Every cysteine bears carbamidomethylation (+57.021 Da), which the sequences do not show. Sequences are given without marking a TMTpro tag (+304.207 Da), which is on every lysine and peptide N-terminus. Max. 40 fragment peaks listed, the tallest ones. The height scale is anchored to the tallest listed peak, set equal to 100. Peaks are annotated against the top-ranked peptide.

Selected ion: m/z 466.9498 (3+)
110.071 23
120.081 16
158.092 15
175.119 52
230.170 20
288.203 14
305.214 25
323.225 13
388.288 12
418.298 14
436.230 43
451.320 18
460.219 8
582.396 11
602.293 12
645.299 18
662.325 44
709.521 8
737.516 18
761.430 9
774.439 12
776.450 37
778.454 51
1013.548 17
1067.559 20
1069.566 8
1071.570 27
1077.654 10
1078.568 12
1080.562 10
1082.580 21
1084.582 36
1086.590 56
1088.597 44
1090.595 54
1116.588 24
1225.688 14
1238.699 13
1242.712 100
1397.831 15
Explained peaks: 175.119 (y1 +R), 436.230 (y4 +GGF), 662.325 (y6 +PE), 737.516 (b1 +K), 1077.654 (b5), 158.092 (y1-NH3), 645.299 (y6-NH3), 709.521 (a1), 120.081 (imm. F), 305.214 (whole tag)
Assignment: KPEGGFR (confidence 95%)
Calculated mass: 1397.8276 Da; Mass error: -0.0 ppm; Species: Mus musculus; Observed mass: 1397.828 Da; Order taken from the database: P2-E3

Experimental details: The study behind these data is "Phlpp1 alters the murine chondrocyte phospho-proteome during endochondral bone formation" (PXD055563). The sample was prepared from Mus musculus. The sample: material: chondrocytes; extract: total protein (unenriched); fraction: 10. Proteolysis was carried out with trypsin. Note that the instrument was Orbitrap Fusion Lumos.